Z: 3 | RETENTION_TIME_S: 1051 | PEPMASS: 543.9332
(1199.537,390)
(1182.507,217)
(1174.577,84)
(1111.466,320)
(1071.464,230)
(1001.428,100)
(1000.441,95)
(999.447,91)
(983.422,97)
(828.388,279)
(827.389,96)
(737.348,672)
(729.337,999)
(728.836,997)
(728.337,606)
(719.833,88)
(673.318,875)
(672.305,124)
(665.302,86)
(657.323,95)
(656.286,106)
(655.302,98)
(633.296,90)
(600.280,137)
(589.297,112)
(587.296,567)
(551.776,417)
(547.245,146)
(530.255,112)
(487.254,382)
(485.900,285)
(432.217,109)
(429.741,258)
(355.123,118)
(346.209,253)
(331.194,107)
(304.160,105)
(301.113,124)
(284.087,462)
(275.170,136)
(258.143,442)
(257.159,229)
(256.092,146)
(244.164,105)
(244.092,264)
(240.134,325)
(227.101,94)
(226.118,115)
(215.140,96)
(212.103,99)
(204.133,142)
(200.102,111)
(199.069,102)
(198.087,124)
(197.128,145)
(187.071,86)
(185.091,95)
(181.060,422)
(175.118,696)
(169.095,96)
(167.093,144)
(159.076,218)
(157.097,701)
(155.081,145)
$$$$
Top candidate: GVQD[Carbamidomethyl]AEDRLNEAQK - 90%
Molecular formula: C65H108N22O27; Error: +1.4 ppm; Explained intensity: 52%; Backbone bonds with an ion: 9 of 13; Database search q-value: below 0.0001; Protein's organism: Phaeodactylum tricornutum
What each peak is:
- 157.097: b2
- 200.102: internal AQ
- 244.092: internal D[Carbamidomethyl]A
- 257.159: a3
- 258.143: y2-NH3
- 275.170: y2
- 301.113: internal QD[Carbamidomethyl]
- 346.209: y3
- 429.741: y7²⁺
- 487.254: y8²⁺
- 551.776: y9²⁺
- 587.296: y10²⁺
- 589.297: y5
- 673.318: y11²⁺
- 728.337: y12-H2O²⁺
- 728.836: y12-NH3²⁺
- 729.337: y12-NH3²⁺+i
- 737.348: y12²⁺

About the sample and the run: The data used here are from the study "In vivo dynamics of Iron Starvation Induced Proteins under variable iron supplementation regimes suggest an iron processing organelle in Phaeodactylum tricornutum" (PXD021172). The sample was sourced from Phaeodactylum tricornutum. Cells grown in Mf medium, then 3 days iron-deficient ± 1 µM Ga(III)-DFCH; sonication with digitonin, acetone precipitation, trypsin digestion, ZipTip desalting; nanoLC C18 50 cm, 2 h gradient, Q Exactive Plus, HCD Top20 DDA. Experimental condition: material: cells. Enzyme: trypsin. The experiment used Q Exactive Plus as its mass spectrometer.